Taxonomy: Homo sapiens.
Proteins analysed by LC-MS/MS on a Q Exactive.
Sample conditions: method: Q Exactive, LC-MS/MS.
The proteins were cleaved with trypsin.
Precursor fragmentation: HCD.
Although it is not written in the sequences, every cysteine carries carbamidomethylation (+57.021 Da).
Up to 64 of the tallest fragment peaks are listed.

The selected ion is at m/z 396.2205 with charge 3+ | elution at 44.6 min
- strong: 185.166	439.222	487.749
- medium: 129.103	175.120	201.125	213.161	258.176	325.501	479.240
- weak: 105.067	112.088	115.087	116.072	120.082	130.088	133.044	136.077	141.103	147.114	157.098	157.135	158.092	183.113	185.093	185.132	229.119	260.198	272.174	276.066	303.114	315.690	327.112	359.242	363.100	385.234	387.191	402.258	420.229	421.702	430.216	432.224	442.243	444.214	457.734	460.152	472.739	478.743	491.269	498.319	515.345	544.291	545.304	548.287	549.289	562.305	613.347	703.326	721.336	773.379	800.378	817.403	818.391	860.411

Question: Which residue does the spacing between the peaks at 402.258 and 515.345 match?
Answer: The spacing comes out at 113.087. That corresponds to leucine or isoleucine (L/I), residue mass 113.084.

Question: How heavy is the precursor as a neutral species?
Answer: 1185.640 Da, where the mass equals 3 times (m/z − 1.00728).

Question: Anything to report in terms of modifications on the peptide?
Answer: No, none.

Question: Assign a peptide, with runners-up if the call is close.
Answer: VLPSCDLARR
Reliability: 0.99

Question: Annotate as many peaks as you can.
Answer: 112.088 imm R-17 | 133.044 imm C(cam) | 157.098 internal-PS-28 | 158.092 y1-17 | 175.120 y1 | 185.093 internal-PS | 185.166 a2 | 201.125 internal-DL-28 | 213.161 b2 | 229.119 internal-DL | 258.176 y4^2+ | 276.066 internal-CD | 315.690 y5^2+ | 325.501 y8^3+ | 363.100 internal-SCD | 385.234 y3-17 | 387.191 y6-17^2+ | 402.258 y3 | 430.216 y7-18^2+ | 439.222 y7^2+ | 460.152 internal-PSCD | 478.743 y8-18^2+ | 479.240 y8-17^2+ | 487.749 y8^2+ | 498.319 y4-17 | 515.345 y4 | 544.291 y9^2+ | 613.347 y5-17 | 773.379 y6-17 | 860.411 y7-17